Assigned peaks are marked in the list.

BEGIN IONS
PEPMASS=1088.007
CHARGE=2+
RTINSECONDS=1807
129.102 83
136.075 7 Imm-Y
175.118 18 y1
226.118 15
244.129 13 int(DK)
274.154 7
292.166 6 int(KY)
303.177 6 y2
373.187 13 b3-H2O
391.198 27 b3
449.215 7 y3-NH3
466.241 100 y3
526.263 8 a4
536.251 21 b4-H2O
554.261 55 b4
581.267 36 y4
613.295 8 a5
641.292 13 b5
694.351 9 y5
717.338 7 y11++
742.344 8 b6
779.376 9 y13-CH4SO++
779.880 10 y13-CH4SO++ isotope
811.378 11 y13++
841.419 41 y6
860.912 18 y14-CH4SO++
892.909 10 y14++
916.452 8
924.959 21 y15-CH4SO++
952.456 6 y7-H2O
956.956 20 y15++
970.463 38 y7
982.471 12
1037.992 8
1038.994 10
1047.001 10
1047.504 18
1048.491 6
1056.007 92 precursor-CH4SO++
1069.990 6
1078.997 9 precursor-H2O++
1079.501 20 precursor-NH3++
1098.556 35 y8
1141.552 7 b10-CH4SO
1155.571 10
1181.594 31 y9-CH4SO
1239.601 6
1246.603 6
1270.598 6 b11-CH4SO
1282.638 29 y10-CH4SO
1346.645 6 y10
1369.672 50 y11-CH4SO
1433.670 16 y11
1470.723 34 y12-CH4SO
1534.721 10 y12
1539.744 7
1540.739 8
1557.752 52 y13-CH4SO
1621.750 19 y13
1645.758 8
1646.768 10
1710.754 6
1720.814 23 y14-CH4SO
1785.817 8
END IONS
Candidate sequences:
1) FDKYSTSTM(+15.99)KEFIDYQR - 99%
PTMs: oxidation on M9
Share of listed intensity explained: 80%
Backbone bonds with an ion: 14 of 16
Residues whose order the peaks leave open: F1-D2, T8-M9

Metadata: This sample is of Prevotella intermedia ATCC 25611 = DSM 20706 origin. Enzyme used for proteolysis: trypsin. Instrument of acquisition: Orbitrap Fusion Lumos.